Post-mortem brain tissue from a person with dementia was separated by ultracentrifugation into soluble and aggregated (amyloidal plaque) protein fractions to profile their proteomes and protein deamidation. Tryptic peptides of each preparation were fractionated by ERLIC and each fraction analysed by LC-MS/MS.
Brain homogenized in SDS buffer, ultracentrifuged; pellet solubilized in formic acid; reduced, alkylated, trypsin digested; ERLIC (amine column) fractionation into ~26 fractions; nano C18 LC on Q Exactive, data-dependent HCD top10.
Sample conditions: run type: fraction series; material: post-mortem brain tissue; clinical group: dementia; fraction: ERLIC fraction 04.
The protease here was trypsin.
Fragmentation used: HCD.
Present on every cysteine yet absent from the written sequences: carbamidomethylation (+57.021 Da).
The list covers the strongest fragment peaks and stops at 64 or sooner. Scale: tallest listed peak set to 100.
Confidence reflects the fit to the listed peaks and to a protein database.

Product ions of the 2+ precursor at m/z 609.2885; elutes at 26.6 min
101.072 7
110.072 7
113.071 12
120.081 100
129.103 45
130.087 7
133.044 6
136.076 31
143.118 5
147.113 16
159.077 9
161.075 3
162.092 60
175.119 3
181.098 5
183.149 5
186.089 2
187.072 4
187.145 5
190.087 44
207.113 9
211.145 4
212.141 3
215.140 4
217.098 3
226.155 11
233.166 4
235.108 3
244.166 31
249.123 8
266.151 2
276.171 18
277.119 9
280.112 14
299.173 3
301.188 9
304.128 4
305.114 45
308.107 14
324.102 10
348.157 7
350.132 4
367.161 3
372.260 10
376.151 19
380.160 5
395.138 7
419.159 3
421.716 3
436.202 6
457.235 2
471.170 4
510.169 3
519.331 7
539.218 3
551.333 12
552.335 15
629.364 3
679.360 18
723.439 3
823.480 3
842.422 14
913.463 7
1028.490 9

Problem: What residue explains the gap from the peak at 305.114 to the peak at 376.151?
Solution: Observed 71.037, residue mass 71.037, matched to alanine (A).

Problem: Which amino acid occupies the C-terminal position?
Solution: Lysine, K.

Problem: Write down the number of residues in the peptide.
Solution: Residues: 9.

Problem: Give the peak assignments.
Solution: y1 +K (147.113); y2 +P (244.166); y3 +K (372.260); y4 +F (519.331); y5 +C (679.360); y6 +Y (842.422); y6 2+ (421.716); y7 +A (913.463); y7 2+ (457.235); y8 +D (1028.490); b1 +(+42.01)-F (190.087); b2 +D (305.114); b3 +A (376.151); b4 +Y (539.218); y1-H2O (129.103); y1-NH3 (130.087); y2-H2O (226.155); a1 (162.092); a2 (277.119); a3 (348.157); internal-DA-CO (159.077); internal-DA (187.072); internal-AY-CO (207.113); internal-AY (235.108); internal-FK (276.171); internal-CF-CO (280.112); internal-CF (308.107); internal-YC (324.102); internal-AYC (395.138); internal-CFK (436.202); internal-YCF (471.170); internal-DAYC (510.169); F immonium (120.081); C(cam) immonium (133.044); Y immonium (136.076)

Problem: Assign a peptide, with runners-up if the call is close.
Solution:
1. (+42.01)-FDAYCFKPK | 99%

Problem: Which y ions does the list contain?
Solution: y1, y2, y3, y4, y5, y6, y7 and y8.

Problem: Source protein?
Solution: Versican core protein (VCAN, P13611), residues 341 to 349.

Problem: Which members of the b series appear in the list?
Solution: b1, b2, b3 and b4.